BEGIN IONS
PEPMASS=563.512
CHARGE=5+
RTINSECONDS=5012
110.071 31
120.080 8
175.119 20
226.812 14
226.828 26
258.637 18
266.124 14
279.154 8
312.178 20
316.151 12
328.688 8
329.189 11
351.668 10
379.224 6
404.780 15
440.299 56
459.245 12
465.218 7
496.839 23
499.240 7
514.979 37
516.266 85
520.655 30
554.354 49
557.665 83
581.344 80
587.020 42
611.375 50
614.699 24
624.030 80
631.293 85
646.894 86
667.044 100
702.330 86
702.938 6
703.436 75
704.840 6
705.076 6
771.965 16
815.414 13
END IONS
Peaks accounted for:
110.071 → imm(H)
120.080 → imm(F)
175.119 → y1
258.637 → y4^2+
266.124 → internal HQ
312.178 → y2
316.151 → y5^2+
351.668 → y6^2+
404.780 → b2^2+
440.299 → b3^2+
459.245 → y3
465.218 → internal HQAQ
496.839 → b4^2+
499.240 → y4-17
514.979 → b9^3+
516.266 → y4
554.354 → b5^2+
557.665 → b10^3+
581.344 → b11^3+
611.375 → b6^2+
624.030 → b12^3+
631.293 → y5
646.894 → b7^2+
667.044 → b13^3+
702.330 → y6
703.436 → b8^2+
704.840 → y12^2+
771.965 → b9^2+
815.414 → y7
Rank 1: (+304.21)-K(+304.21)AAIDNAIHQAQELAN(+0.98)GFHR
Posterior probability: 0.99
Alternatives: none in contention
Modifications: a TMTpro tag on the N-terminus, a TMTpro tag on K1 and deamidation on N16
Theoretical neutral mass: 2812.5230 Da
Explained intensity: 87%
Bonds covered: 18 of 19
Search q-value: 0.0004

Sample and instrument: Protease used: trypsin. The peptides were measured on Orbitrap Fusion Lumos.